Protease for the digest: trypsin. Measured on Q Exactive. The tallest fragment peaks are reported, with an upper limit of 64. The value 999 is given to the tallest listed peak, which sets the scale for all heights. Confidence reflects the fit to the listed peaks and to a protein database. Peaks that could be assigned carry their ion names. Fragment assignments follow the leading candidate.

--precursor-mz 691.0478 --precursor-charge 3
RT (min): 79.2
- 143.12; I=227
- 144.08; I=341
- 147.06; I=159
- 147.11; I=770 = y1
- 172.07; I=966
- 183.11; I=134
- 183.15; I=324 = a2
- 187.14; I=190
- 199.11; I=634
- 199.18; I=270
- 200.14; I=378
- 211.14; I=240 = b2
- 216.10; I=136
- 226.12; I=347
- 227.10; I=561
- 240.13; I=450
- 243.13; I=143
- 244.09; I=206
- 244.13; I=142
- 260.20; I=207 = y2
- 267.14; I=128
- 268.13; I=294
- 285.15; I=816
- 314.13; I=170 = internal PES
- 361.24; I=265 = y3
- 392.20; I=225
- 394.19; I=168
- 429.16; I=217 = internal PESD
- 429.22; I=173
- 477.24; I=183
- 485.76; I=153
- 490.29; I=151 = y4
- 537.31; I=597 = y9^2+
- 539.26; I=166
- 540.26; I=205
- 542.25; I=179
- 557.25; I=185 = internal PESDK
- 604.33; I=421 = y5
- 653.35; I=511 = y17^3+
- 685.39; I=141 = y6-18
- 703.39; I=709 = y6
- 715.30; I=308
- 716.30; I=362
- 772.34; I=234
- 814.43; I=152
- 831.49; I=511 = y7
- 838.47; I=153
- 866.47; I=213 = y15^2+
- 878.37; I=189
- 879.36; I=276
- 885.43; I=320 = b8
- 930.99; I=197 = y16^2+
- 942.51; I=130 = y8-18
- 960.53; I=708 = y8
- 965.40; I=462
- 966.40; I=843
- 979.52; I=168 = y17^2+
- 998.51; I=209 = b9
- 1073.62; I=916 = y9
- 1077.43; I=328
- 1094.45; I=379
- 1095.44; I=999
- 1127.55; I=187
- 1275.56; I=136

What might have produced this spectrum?
IPESDKNTILEKVNETIK, probability 99%